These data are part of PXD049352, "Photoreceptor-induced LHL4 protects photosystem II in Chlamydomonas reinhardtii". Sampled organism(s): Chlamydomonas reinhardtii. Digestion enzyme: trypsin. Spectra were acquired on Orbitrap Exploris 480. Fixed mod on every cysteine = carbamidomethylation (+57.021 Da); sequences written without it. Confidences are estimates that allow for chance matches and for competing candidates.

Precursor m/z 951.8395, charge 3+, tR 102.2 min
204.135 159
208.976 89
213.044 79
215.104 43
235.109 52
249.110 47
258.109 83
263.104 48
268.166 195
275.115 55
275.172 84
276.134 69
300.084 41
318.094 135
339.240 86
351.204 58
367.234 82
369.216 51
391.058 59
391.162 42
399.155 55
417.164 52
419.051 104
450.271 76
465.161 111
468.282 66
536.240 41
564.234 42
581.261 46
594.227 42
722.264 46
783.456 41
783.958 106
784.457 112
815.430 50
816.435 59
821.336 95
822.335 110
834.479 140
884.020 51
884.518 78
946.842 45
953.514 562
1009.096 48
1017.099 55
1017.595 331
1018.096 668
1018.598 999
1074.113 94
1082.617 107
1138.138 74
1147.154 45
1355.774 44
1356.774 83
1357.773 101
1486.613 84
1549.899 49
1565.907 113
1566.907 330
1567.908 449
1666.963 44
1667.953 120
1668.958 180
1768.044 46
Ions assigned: 204.135 (y2) | 275.172 (y3) | 815.430 (y8) | 1355.774 (y13) | 1565.907 (y15) | 783.456 (y15++) | 1666.963 (y16) | 1017.099 (y20++) | 215.104 (b2) | 417.164 (b4) | 564.234 (b5) | 821.336 (b7) | 953.514 (y9-H2O) | 399.155 (b4-H2O) | 536.240 (a5)
Proposed peptides:
1. VN(deam)SDFQEPGLVTPLGTLLRPLNSEAGK [strong]
Formula: C126H205N33O42
Theoretical neutral mass: 2852.4920 Da
Precursor error: +1.6 ppm
Explained intensity: 19%
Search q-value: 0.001
Protein match: Photosystem II reaction center protein H (psbH, P22666)
Location: 13-39
Neutral mass: 2852.497 Da
Residues the ladder does not order: V1-N2, S3-D4, Q6-E7, P8-V11, P13-L14, G15-R19, P20-E24, G26-K27